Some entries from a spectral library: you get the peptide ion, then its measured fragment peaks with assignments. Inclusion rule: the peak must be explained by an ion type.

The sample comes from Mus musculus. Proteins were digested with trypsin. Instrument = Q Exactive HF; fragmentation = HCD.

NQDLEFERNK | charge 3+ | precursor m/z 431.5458
102.055,73.2 = immonium E
120.081,92.0 = immonium F
129.102,100.0 = y1-H2O
130.086,71.2 = y1-NH3
147.113,71.8 = y1
347.187,55.7 = y5²⁺
402.704,45.8 = y6-H2O²⁺
411.709,31.8 = y6²⁺
468.253,48.8 = y7²⁺
525.766,27.7 = y8²⁺
546.300,18.6 = y4
581.280,16.1 = y9-NH3²⁺
693.366,39.0 = y5
822.412,24.1 = y6
Estimated probability: 99%

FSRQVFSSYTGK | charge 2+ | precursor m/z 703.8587
120.081,26.9 = immonium F
129.102,72.0 = y1-H2O
130.087,36.3 = y1-NH3
136.076,55.5 = immonium Y
147.113,70.4 = y1
186.124,24.1 = y2-H2O
204.134,100.0 = y2
305.182,75.0 = y3
461.235,11.4 = b8-H2O²⁺
468.247,14.8 = y4
555.279,12.0 = y5
642.312,20.2 = y6
694.852,63.6 = p-H2O²⁺
765.408,28.2 = b6
789.378,20.1 = y7
852.437,18.6 = b7
921.460,18.7 = b8-H2O
939.473,51.7 = b8
1074.537,45.3 = a9
1102.533,57.4 = b9
1175.590,30.7 = a10
1185.572,14.9 = b10-H2O
1203.582,45.1 = b10
1260.613,33.5 = b11
Estimated probability: 99%

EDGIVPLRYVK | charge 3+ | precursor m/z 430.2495
102.055,9.7 = a1
129.102,22.5 = y1-H2O
130.086,17.9 = y1-NH3
136.076,7.7 = immonium Y
143.118,10.0 = internal GI-CO
147.113,24.7 = y1
171.113,5.6 = internal GI
227.067,6.4 = b2-H2O
284.088,4.6 = b3-H2O
286.138,5.2 = internal DGI
379.735,3.9 = y6-NH3²⁺
388.245,100.0 = y6²⁺
397.171,5.9 = b4-H2O
437.780,31.6 = y7²⁺
522.831,7.6 = y9²⁺
629.377,11.1 = internal PLRYV
678.429,10.1 = y5
775.484,41.0 = y6
Estimated probability: 99%